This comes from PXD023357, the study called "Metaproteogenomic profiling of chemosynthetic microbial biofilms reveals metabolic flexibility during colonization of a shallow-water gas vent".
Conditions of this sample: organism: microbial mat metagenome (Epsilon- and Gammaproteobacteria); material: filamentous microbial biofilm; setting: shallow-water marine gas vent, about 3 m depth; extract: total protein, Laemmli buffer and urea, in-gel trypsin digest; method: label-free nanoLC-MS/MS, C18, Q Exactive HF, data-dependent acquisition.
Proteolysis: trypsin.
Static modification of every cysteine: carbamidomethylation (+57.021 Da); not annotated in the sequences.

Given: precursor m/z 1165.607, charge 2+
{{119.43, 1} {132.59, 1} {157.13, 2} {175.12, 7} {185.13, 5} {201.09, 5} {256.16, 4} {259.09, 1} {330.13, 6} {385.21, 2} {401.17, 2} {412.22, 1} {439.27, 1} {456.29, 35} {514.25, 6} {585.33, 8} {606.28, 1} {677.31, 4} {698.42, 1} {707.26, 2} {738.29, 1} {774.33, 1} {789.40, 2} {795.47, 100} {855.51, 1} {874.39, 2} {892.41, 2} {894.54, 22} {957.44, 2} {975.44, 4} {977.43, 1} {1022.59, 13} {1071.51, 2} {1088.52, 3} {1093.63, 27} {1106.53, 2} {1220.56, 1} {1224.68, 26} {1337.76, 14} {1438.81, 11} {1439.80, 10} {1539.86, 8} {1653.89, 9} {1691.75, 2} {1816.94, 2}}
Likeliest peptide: AIAEEYNTTLMAQVPIEPAIR
Confidence: 0.99
Elemental formula: C103H168N26O33S; Monoisotopic mass: 2329.1988 Da; Matched intensity: 91%; Measured neutral mass: 2329.199 Da; Residues the ladder does not order: A1-I2, P18-I20
Ions assigned:
a2	157.13
y1	175.12
b2	185.13
AE internal	201.09
b3	256.16
EE internal	259.09
AEE internal	330.13
b4	385.21
y4-NH3	439.27
y4	456.29
b5	514.25
y5	585.33
b6	677.31
y6	698.42
b7-NH3	774.33
y7	795.47
b8-H2O	874.39
b8	892.41
y8	894.54
b9-H2O	975.44
y9	1022.59
b10-H2O	1088.52
y10	1093.63
b10	1106.53
y11	1224.68
y12	1337.76
y13	1438.81
y14	1539.86
y15	1653.89